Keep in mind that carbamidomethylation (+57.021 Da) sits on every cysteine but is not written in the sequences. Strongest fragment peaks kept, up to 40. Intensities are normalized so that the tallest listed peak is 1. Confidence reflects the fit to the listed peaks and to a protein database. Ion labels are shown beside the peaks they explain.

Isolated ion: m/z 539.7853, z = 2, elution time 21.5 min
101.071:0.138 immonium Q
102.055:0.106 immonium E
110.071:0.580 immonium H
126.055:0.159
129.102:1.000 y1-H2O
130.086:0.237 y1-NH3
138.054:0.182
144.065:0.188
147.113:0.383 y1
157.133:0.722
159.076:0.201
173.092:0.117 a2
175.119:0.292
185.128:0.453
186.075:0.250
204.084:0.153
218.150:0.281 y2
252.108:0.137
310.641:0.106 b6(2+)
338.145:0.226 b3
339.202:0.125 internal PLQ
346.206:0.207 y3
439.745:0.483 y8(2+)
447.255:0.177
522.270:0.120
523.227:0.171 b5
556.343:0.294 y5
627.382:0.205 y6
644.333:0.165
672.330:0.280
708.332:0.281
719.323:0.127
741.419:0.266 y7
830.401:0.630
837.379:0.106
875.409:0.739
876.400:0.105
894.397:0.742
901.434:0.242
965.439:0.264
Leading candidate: AEHNAPLQAK (0.99)
Modifications: none; Formula: C46H75N15O15; Calculated mass: 1077.5567 Da; Mass error: -0.6 ppm; Backbone bonds with an ion: 8 of 9; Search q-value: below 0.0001; Protein: Xyloside xylosyltransferase 1 (Xxylt1, Q3U4G3); Residues: 107-116; Measured neutral mass: 1077.556 Da

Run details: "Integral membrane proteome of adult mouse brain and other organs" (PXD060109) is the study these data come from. The sample originates from Mus musculus. Recorded for this sample: genotype: wild type; material: lung; extract: integral membrane fraction (carbonate-extracted); time: adult. The protease here was trypsin.